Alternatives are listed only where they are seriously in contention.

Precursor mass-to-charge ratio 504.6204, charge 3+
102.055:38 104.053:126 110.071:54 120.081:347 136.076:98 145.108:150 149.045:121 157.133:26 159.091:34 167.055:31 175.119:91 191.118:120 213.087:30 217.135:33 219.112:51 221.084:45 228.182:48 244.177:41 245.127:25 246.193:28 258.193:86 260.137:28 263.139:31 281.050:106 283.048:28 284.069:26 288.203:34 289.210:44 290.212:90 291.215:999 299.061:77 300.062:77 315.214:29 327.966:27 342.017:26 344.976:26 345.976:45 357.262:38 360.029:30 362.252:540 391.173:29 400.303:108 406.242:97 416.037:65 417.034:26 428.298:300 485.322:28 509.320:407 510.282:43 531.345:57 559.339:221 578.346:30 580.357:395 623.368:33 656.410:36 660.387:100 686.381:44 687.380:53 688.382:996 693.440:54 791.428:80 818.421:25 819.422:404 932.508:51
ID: (itraq4)-LGLMEMIAFAK(itraq4)
Confidence: 0.90
Modifications: an iTRAQ 4-plex tag on the N-terminus and an iTRAQ 4-plex tag on K11; Formula: C64[13C]6H118N14[15N]2O16S2; Mass error: -6.7 ppm; Bond coverage: 10 of 10; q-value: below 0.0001
Explained peaks:
mz,ion
102.06,Imm-E
104.05,Imm-M
120.08,Imm-F
145.11,intact tag
191.12,int. AF-CO
219.11,int. AF
258.19,b1
291.22,y1
315.21,b2
362.25,y2
400.30,a3
428.30,b3
509.32,y3
531.35,a4
559.34,b4
580.36,y4
660.39,a5
688.38,b5
693.44,y5
791.43,a6
819.42,b6
932.51,b7

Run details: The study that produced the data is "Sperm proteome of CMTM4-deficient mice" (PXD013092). Source species: Mus musculus. Digestion: trypsin. Mass spectrometer used: Q Exactive.